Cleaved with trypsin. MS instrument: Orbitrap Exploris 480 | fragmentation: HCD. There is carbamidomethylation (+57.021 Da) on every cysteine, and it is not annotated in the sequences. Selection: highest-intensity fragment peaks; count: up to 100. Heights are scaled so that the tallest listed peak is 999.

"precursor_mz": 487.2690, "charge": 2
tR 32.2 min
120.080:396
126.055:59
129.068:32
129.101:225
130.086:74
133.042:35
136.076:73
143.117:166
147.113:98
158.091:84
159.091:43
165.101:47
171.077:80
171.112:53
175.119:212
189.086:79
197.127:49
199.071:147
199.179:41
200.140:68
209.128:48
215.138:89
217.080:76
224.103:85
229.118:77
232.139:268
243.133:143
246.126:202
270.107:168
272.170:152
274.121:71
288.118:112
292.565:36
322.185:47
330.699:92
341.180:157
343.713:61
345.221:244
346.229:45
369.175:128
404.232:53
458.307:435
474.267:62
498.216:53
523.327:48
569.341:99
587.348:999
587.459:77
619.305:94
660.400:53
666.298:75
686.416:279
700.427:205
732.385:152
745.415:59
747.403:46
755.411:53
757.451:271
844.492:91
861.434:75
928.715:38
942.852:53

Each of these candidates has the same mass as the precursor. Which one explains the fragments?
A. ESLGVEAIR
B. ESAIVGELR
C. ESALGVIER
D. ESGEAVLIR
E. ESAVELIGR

E fits best. Matches among the b and y ions: 5 for A, 8 for B, 7 for C, 5 for D and 11 for E.

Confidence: 99%
Assignments:
175.119,y1+
232.139,y2+
345.221,y3+
458.307,y4+
587.348,y5+
686.416,y6+
343.713,y6++
757.451,y7+
844.492,y8+
217.080,b2+
288.118,b3+
158.091,y1-NH3+
569.341,y5-H2O+
199.071,b2-H2O+
270.107,b3-H2O+
369.175,b4-H2O+
498.216,b5-H2O+
189.086,a2+
143.117,int AV-CO
171.112,int AV
215.138,int EL-CO
229.118,int VE
243.133,int EL